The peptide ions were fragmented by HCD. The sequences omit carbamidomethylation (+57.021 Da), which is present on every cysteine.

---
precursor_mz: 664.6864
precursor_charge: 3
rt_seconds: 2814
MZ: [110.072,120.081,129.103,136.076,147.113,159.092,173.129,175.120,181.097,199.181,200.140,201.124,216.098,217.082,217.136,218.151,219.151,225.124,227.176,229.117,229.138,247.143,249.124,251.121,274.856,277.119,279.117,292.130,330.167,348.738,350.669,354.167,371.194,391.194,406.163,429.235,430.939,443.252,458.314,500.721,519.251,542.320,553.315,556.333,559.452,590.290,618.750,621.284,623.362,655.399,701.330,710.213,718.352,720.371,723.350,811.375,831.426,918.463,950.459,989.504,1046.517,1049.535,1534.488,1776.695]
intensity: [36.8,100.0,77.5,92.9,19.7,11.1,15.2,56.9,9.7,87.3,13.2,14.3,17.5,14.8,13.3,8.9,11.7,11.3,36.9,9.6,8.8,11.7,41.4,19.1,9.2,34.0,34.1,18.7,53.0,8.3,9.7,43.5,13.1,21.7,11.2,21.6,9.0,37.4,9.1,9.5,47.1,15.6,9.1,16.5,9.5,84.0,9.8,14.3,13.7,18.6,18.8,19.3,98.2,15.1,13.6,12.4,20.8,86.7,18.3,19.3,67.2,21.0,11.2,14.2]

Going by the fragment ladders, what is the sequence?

Precursor m/z 664.6864 at 3+ works out to 1991.037 Da neutral mass.

y series from the C-terminal end, starting value H2O + H+ (19.018):
y1 175.120: +156.102 = R
y3 391.194: +216.074 = a gap (could be D + T, or E + S, in either order)
y4 519.251: +128.057 = Q
y5 590.290: +71.039 = A
y6 718.352: +128.062 = Q
y7 831.426: +113.074 = L/I
y8 918.463: +87.037 = S
y9 989.504: +71.041 = A
y10 1046.517: +57.013 = G
Step from the last y ion to MH+: 945.53 = a gap that this step does not resolve

b ladder, starting at 1.007 for a proton, read from the N-terminus:
b2 227.176: +226.169 = possibly L/I + L/I
b4 443.252: +216.076 = a gap (could be D + T, or E + S, in either order)
b5 556.333: +113.081 = L/I
b6 655.399: +99.066 = V

From b 655.399, y 1046.517 and the neutral mass: 291.14 = a gap (could be Q + Y, in either order)

These steps get as far as (226.169 Da)(216.076 Da)LV(291.14 Da)GASLQAQ(216.074 Da)R, leaving the gaps open. L is written for L/I.

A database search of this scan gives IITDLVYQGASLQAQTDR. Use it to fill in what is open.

226.169 = II (calculated 226.168)
216.076 = TD (calculated 216.075)
291.14 = YQ (calculated 291.122)
216.074 = TD (calculated 216.075)
The whole peptide comes to 1991.032 Da, against 1991.037 measured.

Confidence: 99%
Labelled peaks:
136.076	imm(Y)
173.129	int. SL-CO
175.120	y1
199.181	a2
201.124	int. SL
216.098	int. GAS
217.082	int. TD
227.176	b2
229.117	int. DL
251.121	y4-H2O++
292.130	int. YQ
330.167	int. ITD
350.669	y6-H2O++
391.194	y3
429.235	int. TDLV
443.252	b4
519.251	y4
556.333	b5
590.290	y5
655.399	b6
701.330	y6-NH3
718.352	y6
831.426	y7
918.463	y8
989.504	y9
1046.517	y10